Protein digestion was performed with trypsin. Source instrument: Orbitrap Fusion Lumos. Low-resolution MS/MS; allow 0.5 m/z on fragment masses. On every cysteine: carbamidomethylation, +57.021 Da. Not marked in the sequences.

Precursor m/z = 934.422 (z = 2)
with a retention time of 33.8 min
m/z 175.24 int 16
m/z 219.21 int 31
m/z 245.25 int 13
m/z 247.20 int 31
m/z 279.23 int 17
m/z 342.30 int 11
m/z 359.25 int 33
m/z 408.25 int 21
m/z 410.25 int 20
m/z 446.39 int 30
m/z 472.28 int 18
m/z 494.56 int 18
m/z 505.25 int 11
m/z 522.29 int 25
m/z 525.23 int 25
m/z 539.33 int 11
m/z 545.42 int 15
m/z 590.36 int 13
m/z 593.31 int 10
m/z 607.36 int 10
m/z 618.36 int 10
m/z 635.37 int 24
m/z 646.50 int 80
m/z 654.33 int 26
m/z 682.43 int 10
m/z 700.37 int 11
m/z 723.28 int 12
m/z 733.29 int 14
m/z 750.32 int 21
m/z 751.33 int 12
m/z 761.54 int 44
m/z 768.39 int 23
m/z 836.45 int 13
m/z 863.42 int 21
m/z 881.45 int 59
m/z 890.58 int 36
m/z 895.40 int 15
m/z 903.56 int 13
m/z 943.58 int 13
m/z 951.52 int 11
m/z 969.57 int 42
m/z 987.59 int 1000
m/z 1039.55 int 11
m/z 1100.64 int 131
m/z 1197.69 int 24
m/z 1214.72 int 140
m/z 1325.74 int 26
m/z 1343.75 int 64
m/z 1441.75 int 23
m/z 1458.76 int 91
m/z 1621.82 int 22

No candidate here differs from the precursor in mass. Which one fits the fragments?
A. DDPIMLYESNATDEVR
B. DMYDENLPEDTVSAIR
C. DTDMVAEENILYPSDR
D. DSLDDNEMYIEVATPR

Option B, DMYDENLPEDTVSAIR.

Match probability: 99%
Annotation: {"y1": 175.24, "y3": 359.25, "y4": 446.39, "y5": 545.42, "y6": 646.50, "y7": 761.54, "y8": 890.58, "y9": 987.59, "y10": 1100.64, "y11": 1214.72, "y12": 1343.75, "y13": 1458.76, "y14": 1621.82, "b2": 247.20, "b3": 410.25, "b4": 525.23, "b5": 654.33, "b6": 768.39, "b7": 881.45, "y9-H2O": 969.57, "y11-NH3": 1197.69, "y12-H2O": 1325.74, "y13-NH3": 1441.75, "b6-H2O": 750.32, "b7-H2O": 863.42, "a2": 219.21}